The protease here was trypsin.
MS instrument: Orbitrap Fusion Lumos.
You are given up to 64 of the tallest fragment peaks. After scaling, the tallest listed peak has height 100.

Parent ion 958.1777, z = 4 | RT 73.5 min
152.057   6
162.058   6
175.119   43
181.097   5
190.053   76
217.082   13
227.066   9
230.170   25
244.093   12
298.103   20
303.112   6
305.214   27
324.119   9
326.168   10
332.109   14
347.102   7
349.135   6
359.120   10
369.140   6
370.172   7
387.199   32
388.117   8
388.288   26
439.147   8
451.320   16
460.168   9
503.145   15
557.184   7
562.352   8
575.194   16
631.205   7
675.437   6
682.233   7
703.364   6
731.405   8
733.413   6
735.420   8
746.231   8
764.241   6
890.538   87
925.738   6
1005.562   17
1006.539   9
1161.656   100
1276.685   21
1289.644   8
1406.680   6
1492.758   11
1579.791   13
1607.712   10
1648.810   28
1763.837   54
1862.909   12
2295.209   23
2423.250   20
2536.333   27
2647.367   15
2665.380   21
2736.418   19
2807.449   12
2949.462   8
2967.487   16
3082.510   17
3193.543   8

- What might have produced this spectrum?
  [+42.0106]-M[+15.9949]TDDQDC[+57.0215]AAELEK[+304.2071]VDS[+79.9663]SSEDGVDAK[+304.2071]PDR
Conf.: high, 90%
Alternative assignments: [+42.0106]-M[+15.9949]TDDQDC[+57.0215]AAELEK[+304.2071]VDSS[+79.9663]SEDGVDAK[+304.2071]PDR (very low, 10%)

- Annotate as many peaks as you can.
  175.12	y1
387.20	y3
890.54	y5
1005.56	y6
1161.66	y8
1276.69	y9
703.36	y10(2+)
1492.76	y11
1579.79	y12
190.05	b1
764.24	b6
370.17	y3-NH3
1648.81	y13-H3PO4
1763.84	y14-H3PO4
1862.91	y15-H3PO4
2295.21	y16-H3PO4
388.12	b3-H2O
503.15	b4-H2O
631.21	b5-H2O
746.23	b6-H2O
162.06	a1
217.08	int. TD
244.09	int. DQ
303.11	int. C[+57.0215]AA
332.11	int. TDD
347.10	int. DC[+57.0215]A
359.12	int. DDQ
460.17	int. TDDQ
562.35	int. EK[+304.2071]
675.44	int. LEK[+304.2071]
305.21	cleaved tag

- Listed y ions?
  y1, y3, y5, y6, y8, y9, y10, y11 and y12.

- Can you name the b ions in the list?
  b1 and b6.

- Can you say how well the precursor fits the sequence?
  m/z calculated: 958.1783. Resulting error: -0.6 ppm.

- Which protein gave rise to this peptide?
  Caspase-7 (Casp7, P97864), residues 1 to 28.